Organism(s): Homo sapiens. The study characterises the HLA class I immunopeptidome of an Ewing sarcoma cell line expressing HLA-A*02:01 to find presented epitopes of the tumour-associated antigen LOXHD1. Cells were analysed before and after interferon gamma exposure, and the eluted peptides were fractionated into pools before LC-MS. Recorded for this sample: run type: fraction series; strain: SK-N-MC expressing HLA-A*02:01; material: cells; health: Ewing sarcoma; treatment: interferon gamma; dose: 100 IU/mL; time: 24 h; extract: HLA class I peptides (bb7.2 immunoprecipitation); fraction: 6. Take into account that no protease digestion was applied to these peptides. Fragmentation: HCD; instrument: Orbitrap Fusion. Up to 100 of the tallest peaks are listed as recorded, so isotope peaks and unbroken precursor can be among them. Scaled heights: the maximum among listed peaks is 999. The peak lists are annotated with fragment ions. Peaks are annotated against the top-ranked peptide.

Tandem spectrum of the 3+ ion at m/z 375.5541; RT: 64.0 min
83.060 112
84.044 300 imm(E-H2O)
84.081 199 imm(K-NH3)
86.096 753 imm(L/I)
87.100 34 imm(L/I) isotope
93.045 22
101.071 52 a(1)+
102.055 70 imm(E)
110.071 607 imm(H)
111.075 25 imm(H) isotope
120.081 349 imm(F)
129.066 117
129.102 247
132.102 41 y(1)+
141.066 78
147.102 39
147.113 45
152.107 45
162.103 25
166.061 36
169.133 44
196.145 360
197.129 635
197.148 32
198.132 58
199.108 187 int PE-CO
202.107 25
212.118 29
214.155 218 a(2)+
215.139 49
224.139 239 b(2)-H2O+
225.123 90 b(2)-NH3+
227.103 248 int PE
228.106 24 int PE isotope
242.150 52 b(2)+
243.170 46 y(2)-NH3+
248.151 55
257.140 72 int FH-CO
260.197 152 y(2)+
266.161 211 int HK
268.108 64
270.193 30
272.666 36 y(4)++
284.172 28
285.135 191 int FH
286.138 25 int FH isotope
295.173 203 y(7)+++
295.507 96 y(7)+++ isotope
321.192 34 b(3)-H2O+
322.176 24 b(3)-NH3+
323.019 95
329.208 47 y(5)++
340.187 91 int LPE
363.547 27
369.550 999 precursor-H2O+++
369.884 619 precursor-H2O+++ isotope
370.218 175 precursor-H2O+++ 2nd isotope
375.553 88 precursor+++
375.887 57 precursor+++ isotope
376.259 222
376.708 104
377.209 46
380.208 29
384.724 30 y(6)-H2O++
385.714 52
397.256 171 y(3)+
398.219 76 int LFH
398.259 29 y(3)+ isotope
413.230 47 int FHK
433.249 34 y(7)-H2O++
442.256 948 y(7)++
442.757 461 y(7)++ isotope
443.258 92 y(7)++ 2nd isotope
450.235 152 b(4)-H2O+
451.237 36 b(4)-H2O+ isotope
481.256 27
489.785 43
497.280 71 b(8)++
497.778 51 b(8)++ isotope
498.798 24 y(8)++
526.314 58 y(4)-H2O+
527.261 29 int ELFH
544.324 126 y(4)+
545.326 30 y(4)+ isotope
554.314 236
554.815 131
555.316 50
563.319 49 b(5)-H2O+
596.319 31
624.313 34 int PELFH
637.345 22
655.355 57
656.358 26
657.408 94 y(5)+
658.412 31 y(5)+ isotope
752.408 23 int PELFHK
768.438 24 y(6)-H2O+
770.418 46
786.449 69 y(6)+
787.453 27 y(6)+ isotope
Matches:
- QLPELFHKI | 0.99
PTMs: none
Chemical formula: C54H85N13O13
Calculated monoisotopic mass: 1123.6390 Da
Mass error: +1.3 ppm
Matched intensity: 73%
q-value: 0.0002
From protein: Voltage-gated potassium channel subunit beta-2 (KCNAB2, Q13303)
Order not fixed by the main ion series: none